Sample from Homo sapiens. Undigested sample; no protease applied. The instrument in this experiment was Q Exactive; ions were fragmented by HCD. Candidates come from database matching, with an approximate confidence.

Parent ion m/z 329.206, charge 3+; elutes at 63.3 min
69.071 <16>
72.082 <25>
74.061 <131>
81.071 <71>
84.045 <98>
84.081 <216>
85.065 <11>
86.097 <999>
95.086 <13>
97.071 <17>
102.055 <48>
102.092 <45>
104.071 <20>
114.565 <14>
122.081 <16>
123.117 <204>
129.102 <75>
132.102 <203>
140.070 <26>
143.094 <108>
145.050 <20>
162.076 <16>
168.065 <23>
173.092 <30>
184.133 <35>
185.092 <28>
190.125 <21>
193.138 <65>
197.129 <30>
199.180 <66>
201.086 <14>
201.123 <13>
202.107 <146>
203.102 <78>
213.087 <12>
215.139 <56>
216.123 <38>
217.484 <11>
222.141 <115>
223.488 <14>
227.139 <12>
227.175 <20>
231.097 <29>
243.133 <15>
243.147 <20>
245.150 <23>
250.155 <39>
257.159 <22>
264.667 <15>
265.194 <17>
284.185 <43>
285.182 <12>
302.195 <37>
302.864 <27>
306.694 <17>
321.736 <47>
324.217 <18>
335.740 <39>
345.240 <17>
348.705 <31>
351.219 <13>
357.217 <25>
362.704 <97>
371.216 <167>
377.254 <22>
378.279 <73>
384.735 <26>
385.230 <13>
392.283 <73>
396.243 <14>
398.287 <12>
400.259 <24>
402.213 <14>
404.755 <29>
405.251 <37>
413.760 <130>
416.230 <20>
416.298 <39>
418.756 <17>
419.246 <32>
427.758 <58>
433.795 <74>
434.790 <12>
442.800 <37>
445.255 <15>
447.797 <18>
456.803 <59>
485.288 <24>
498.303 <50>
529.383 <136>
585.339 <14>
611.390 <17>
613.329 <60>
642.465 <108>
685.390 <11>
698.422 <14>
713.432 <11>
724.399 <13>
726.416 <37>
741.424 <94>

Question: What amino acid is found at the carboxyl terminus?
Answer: Leucine or isoleucine (L/I).

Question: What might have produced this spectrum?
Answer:
1) KDLRVELL, probability 95%

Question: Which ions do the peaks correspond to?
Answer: 72.082 -> imm. V, 84.045 -> imm. E-H2O, 84.081 -> imm. K-NH3, 86.097 -> imm. L/I, 102.055 -> imm. E, 132.102 -> y1, 227.175 -> y2-H2O, 257.159 -> b4(2+), 306.694 -> b5(2+), 357.217 -> b3, 362.704 -> b6-NH3(2+), 371.216 -> b6(2+), 418.756 -> b7-H2O(2+), 419.246 -> b7-NH3(2+), 427.758 -> b7(2+), 498.303 -> int LRVE, 611.390 -> y5-H2O, 713.432 -> a6, 724.399 -> b6-NH3, 741.424 -> b6

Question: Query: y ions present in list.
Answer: y1.

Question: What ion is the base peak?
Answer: m/z 86.097 is imm. L/I: the immonium ion of leucine or isoleucine.